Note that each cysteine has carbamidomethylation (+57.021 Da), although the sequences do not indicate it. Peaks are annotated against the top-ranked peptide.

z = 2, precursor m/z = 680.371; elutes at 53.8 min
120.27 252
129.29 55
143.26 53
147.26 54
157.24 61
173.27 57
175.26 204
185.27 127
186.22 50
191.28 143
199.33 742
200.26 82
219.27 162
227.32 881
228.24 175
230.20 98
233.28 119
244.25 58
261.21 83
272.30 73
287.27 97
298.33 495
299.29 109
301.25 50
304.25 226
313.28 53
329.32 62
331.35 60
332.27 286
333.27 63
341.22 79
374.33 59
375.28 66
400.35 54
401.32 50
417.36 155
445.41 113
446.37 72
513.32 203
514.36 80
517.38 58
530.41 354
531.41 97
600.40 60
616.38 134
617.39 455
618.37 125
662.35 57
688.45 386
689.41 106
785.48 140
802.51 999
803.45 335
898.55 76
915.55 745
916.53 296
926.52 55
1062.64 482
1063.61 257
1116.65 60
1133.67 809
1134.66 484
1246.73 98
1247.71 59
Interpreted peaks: 175.26: y1, 304.25: y2, 530.41: y4, 617.39: y5, 688.45: y6, 802.51: y7, 915.55: y8, 1062.64: y9, 1133.67: y10, 1246.73: y11, 227.32: b2, 298.33: b3, 445.41: b4, 157.24: y1-H2O, 287.27: y2-NH3, 513.32: y4-NH3, 600.40: y5-NH3, 785.48: y7-NH3, 898.55: y8-NH3, 1116.65: y10-NH3, 199.33: a2, 417.36: a4, 120.27: imm. F, 514.36: y4-NH3 isotope, 531.41: y4 isotope, 618.37: y5 isotope, 689.41: y6 isotope, 803.45: y7 isotope, 916.53: y8 isotope, 1063.61: y9 isotope, 1134.66: y10 isotope, 1247.71: y11 isotope
Possible peptides:
1. ILAFLNASPEER (99%)
Modified residues: none | Calculated mass: 1358.7194 Da | Matched intensity: 78% | Backbone bonds with an ion: 10 of 11 | Protein's organism: Trypanosoma brucei | Order not shown by the fragments: P9-E10

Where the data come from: The sample originates from Trypanosoma brucei. The protein sample was treated with trypsin for digestion. Peptides were fragmented with HCD and the spectra were recorded on Orbitrap Fusion Lumos. MS2 resolution: low (0.5 m/z tolerance).